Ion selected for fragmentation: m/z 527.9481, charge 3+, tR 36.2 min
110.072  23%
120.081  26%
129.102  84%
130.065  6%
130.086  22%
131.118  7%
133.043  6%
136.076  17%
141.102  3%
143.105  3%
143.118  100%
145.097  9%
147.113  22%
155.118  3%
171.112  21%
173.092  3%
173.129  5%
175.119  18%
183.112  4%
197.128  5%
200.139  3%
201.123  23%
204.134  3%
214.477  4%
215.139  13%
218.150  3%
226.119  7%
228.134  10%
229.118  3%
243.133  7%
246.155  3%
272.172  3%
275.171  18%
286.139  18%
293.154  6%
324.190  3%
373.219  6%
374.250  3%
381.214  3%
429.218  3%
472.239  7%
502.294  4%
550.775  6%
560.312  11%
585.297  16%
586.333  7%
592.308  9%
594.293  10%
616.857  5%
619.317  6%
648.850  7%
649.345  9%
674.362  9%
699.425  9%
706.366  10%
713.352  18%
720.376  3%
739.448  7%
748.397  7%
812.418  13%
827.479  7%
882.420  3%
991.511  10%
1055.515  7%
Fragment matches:
143.118  a2
129.102  y1-H2O
201.123  y2-NH3
147.113  y1
130.086  y1-NH3
171.112  b2
275.171  y3
286.139  b3
136.076  Imm-Y
560.312  y10-CH4SO 2+
706.366  y12 2+
228.134  internal NI
674.362  y12-CH4SO 2+
592.308  y10 2+
472.239  internal DLKD
748.397  y7-CH4SO
1055.515  y9
648.850  y11 2+
502.294  y5
381.214  b4-H2O
200.139  y2-H2O
218.150  y2
229.118  internal ID
Leading candidate: GIDLKDKYM[+15.9949]NIGAK (secure)
Mods: oxidation on M9
Precursor mass error: -0.5 ppm
Intensity explained: 57%
Backbone bonds with an ion: 8 of 13
Measured neutral mass: 1580.822 Da
Residues whose order the peaks leave open: G1-I2, D6-M9, N10-I11

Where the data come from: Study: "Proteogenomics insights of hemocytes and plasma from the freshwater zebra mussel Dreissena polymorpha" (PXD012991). The origin of the sample is Dreissena polymorpha. Protease for the digest: trypsin. Recorded on Q Exactive.